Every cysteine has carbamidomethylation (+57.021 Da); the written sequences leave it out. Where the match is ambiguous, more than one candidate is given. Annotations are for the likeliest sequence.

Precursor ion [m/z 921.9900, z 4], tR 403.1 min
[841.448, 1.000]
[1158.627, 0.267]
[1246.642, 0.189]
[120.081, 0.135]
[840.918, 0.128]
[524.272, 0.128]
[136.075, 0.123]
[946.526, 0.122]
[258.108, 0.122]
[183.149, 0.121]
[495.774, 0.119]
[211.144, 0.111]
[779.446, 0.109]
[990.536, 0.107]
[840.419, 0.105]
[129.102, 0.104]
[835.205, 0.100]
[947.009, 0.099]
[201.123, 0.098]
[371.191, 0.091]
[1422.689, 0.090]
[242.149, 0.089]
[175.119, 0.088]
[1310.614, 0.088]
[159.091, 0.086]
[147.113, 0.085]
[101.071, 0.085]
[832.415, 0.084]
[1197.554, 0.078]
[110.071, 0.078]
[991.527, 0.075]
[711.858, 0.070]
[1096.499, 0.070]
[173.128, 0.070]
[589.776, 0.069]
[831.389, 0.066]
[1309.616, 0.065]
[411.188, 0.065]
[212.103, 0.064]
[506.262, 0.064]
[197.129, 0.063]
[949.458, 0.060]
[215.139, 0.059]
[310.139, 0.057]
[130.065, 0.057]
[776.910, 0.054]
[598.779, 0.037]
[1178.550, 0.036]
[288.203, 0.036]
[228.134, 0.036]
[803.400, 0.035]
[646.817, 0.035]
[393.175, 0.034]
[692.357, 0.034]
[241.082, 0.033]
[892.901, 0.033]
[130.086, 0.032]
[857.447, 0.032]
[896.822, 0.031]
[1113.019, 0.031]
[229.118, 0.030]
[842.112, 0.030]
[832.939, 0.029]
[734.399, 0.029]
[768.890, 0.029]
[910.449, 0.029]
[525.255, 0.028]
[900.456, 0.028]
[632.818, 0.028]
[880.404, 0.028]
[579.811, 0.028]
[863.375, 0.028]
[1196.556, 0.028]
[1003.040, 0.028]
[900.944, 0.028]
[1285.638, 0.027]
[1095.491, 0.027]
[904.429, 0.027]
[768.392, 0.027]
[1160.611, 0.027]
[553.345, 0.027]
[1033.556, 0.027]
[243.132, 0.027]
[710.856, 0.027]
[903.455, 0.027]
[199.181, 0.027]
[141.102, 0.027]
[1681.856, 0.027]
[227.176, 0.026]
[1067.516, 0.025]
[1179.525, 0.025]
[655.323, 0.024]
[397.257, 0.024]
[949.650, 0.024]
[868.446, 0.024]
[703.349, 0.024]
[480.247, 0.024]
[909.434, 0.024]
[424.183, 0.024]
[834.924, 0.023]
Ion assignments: 101.071 [immonium Q]; 110.071 [immonium H]; 129.102 [y1-H2O]; 130.086 [y1-NH3]; 147.113 [y1]; 173.128 [a2]; 183.149 [int LP-CO]; 197.129 [int TL-H2O]; 199.181 [int LL-CO]; 201.123 [b2]; 211.144 [int LP]; 212.103 [int PN]; 215.139 [int TL]; 227.176 [int LL]; 228.134 [y6+++]; 242.149 [int LQ]; 243.132 [int LE]; 258.108 [int QE]; 310.139 [int PPD]; 371.191 [int LQE]; 397.257 [y3]; 411.188 [int PPDT]; 495.774 [y9++]; 524.272 [int PPDTL]; 553.345 [y5]; 579.811 [y11++]; 589.776 [b11-H2O++]; 598.779 [b11++]; 646.817 [b12-NH3++]; 655.323 [b12++]; 703.349 [b13-NH3++]; 711.858 [b13++]; 779.446 [y7]; 832.939 [y16-NH3++]; 840.419 [b15++]; 840.918 [b15++ isotope]; 841.448 [y16++]; 909.434 [b8]; 946.526 [y18++]; 990.536 [y9]; 1067.516 [a10]; 1095.491 [b10]; 1096.499 [b10 isotope]; 1158.627 [y11]; 1178.550 [b11-H2O]; 1179.525 [b11-NH3]; 1196.556 [b11]; 1197.554 [b11 isotope]; 1309.616 [b12]; 1310.614 [b12 isotope]
Proposed sequence: SLESLNHQGETLLQELPIPPDTLPAPNPEGVHLK with an M+1 precursor [90%]
Mods: none | Chemical formula: C164H263N43O53 | Matched intensity: 65% | Taxon: Homo sapiens | Neutral mass: 3683.931 Da (M+1 peak) | Residues the ladder does not order: S1-L2, E3-Q8, G9-E10, Q14-E15, P17-I18, P19-L23, P24-A25, P26-N27, G30-V31, H32-L33

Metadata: organism=Homo sapiens. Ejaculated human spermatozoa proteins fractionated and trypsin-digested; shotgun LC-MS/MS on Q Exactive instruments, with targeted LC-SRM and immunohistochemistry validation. Protease: trypsin. Fragmentation method: HCD.